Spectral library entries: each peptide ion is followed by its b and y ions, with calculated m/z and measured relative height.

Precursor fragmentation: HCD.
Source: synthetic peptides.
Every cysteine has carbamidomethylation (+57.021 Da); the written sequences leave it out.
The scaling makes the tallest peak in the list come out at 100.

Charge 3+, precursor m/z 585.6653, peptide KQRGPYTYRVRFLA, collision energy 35
203.139 34 "y2"; 235.645 3 "b4++"; 257.161 8 "b2"; 365.703 18 "b6++";
381.243 11 "y6++"; 413.262 24 "b3"; 416.227 11 "b7++"; 462.774 21 "y7++";
470.283 11 "b4"; 497.759 11 "b8++"; 506.309 13 "y4"; 575.809 32 "b9++";
594.830 8 "y9++"; 605.377 50 "y5"; 625.344 11 "b10++"; 643.356 18 "y10++";
671.867 100 "y11++"; 703.394 5 "b11++"; 730.399 11 "b6"; 749.917 11 "y12++";
813.947 5 "y13++"

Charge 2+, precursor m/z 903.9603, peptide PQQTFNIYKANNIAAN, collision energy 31
133.061 24 "y1"; 204.098 14 "y2"; 226.119 100 "b2"; 275.135 7 "y3";
354.177 56 "b3"; 388.219 3 "y4"; 455.225 21 "b4"; 596.311 7 "b10++";
602.293 13 "b5"; 653.333 13 "b11++"; 687.342 9 "y7"; 710.354 16 "b12++";
716.336 29 "b6"; 766.896 7 "b13++"; 815.437 14 "y8"; 829.420 38 "b7";
837.934 4 "b15++"; 978.500 17 "y9"; 992.484 13 "b8"; 1091.584 5 "y10";
1191.616 9 "b10"; 1205.627 5 "y11"; 1305.659 3 "b11"; 1352.696 4 "y12";
1419.702 5 "b12"; 1453.743 5 "y13"; 1581.802 4 "y14"

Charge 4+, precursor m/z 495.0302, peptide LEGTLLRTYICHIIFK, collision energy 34
147.113 76 "y1"; 243.134 53 "b2"; 294.181 88 "y2"; 329.208 19 "y5++";
407.265 46 "y3"; 409.223 21 "y6++"; 465.765 8 "y7++"; 486.590 4 "b12+++";
488.611 7 "y11+++"; 520.349 34 "y4"; 526.306 15 "y12+++"; 559.988 23 "y13+++";
578.996 100 "y14+++"; 657.408 55 "y5"; 675.871 19 "y10++"; 729.382 10 "b12++";
732.413 65 "y11++"; 785.924 6 "b13++"; 788.955 78 "y12++"; 817.439 70 "y6";
839.479 16 "y13++"; 867.990 19 "y14++"; 930.523 21 "y7"; 1047.583 6 "b9";
1194.634 6 "y9"

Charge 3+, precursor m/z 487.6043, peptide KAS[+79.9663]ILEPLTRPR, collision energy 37
175.119 19 "y1"; 200.139 20 "b2"; 265.164 2 "y4++"; 272.172 14 "y2";
370.232 100 "y6++"; 428.273 3 "y3"; 434.754 10 "y7++"; 491.296 30 "y8++";
529.320 8 "y4"; 547.838 23 "y9++"; 642.405 7 "y5"; 739.457 46 "y6";
868.500 12 "y7"; 981.584 9 "y8"

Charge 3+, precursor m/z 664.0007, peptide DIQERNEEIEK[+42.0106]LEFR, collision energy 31
175.119 10 "y1"; 229.118 12 "b2"; 322.187 33 "y2"; 357.177 4 "b3";
367.713 5 "y5++"; 443.207 4 "b7++"; 451.230 28 "y3"; 488.777 3 "y7++";
507.728 3 "b8++"; 564.314 47 "y4"; 642.321 5 "b5"; 734.420 44 "y5";
752.891 12 "y11++"; 756.363 1 "b6"; 817.413 25 "y12++"; 863.462 66 "y6";
881.442 100 "y13++"; 885.406 14 "b7"; 976.546 25 "y7"; 1014.449 60 "b8";
1105.589 7 "y8"; 1127.533 12 "b9"; 1256.575 12 "b10"; 1426.681 3 "b11"

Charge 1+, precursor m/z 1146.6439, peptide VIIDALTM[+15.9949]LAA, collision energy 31
213.160 28 "b2"; 326.244 11 "b3"; 421.212 8 "y4"; 441.271 24 "b4";
512.308 100 "b5"; 522.259 11 "y5"; 625.392 34 "b6"; 726.440 26 "b7";
873.475 48 "b8"; 986.559 15 "b9"; 1057.596 6 "b10"

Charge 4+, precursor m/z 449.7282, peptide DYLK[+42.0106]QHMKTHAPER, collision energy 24
175.119 1 "y1"; 201.111 1 "y3++"; 279.098 8 "b2"; 305.159 1 "y5++";
355.683 1 "y6++"; 369.522 1 "y9+++"; 401.214 6 "y3"; 412.208 2 "y10+++";
468.910 33 "y11+++"; 472.251 3 "y4"; 485.250 2 "y8++"; 506.605 100 "y12+++";
553.780 4 "y9++"; 560.959 4 "y13+++"; 609.310 4 "y5"; 617.809 5 "y10++";
702.862 2 "y11++"; 710.358 1 "y6"

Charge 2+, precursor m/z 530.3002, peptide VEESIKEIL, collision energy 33
132.102 45 "y1"; 229.118 100 "b2"; 245.186 8 "y2"; 358.161 9 "b3";
374.229 1 "y3"; 408.211 3 "b7++"; 445.193 8 "b4"; 502.324 37 "y4";
558.277 6 "b5"; 615.408 10 "y5"; 686.372 4 "b6"; 702.440 14 "y6";
815.415 43 "b7"; 831.482 32 "y7"; 928.499 10 "b8"; 960.525 13 "y8"